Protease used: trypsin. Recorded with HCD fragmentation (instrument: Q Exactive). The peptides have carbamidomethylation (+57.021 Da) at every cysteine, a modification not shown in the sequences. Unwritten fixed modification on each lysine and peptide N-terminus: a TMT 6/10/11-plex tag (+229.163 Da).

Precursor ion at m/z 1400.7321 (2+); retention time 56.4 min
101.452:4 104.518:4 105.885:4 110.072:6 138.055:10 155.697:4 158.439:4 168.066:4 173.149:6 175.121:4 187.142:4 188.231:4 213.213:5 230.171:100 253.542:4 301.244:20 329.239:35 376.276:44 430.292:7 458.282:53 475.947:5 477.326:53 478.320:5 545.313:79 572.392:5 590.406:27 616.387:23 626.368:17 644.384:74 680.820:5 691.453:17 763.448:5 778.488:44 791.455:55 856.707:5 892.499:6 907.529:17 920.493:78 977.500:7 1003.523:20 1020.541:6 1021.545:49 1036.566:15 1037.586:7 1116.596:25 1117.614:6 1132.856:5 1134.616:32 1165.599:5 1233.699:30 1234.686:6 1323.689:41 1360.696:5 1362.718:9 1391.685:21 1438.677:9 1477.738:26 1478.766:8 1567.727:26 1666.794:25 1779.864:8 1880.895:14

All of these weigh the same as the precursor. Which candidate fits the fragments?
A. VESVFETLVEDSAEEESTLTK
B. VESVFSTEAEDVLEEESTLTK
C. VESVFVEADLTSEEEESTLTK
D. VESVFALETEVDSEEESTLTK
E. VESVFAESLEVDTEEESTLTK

A, namely VESVFETLVEDSAEEESTLTK.

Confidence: very high, 99%
Peaks accounted for:
230.171,tag ion
545.313,b3
920.493,b6
644.384,b4
791.455,b5
458.282,b2
477.326,y2
1021.545,b7
778.488,y5
376.276,y1
1323.689,y10
329.239,b1
1134.616,b8
1233.699,b9
590.406,y3
1567.727,y12
1477.738,b11
1116.596,b8-H2O
1666.794,y13
616.387,a4
301.244,a1
1003.523,b7-H2O
691.453,y4
907.529,y6
626.368,b4-H2O
1036.566,y7
1362.718,b10
430.292,a2
892.499,a6
572.392,y3-H2O
1165.599,y8